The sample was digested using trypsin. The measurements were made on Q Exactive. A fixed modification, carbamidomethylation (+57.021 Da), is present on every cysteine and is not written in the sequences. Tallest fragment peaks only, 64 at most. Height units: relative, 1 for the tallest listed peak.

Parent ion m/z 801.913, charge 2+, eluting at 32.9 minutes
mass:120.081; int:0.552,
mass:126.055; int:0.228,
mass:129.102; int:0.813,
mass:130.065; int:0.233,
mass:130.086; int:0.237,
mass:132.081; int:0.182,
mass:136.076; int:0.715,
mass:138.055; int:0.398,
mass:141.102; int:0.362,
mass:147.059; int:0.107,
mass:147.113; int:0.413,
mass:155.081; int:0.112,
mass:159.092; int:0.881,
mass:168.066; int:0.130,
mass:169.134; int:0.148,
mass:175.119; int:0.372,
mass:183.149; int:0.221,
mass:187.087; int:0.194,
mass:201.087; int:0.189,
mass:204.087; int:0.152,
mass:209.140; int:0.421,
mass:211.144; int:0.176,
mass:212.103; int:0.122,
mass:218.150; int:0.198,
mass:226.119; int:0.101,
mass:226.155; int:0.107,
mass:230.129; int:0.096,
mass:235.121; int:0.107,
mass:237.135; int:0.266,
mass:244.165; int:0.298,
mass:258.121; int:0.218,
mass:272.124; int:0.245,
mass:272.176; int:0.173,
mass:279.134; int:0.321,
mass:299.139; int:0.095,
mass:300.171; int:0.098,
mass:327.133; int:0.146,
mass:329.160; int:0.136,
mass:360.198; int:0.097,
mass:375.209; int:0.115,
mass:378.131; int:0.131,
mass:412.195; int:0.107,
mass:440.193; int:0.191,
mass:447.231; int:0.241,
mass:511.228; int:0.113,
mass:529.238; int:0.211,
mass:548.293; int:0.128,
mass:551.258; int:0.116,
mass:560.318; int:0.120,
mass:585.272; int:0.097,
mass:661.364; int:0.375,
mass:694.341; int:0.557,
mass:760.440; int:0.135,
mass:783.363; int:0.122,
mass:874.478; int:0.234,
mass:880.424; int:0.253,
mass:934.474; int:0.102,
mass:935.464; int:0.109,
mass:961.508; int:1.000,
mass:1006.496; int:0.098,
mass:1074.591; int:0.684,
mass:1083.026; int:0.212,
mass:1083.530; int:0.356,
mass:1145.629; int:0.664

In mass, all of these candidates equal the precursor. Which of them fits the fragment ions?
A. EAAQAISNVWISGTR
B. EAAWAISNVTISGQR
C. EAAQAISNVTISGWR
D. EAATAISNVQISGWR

B, which is EAAWAISNVTISGQR. The counts of b and y ions that match are 3 for A, 12 for B, 3 for C and 3 for D.

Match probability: 99%
Marked peaks: imm(W) (159.092) | y1+ (175.119) | b2+ (201.087) | b3+ (272.124) | AAW internal (329.160) | y3+ (360.198) | b4-H2O+ (440.193) | y4+ (447.231) | b5-H2O+ (511.228) | b5+ (529.238) | y5+ (560.318) | y6+ (661.364) | y8+ (874.478) | y9+ (961.508) | y10+ (1074.591) | y11+ (1145.629)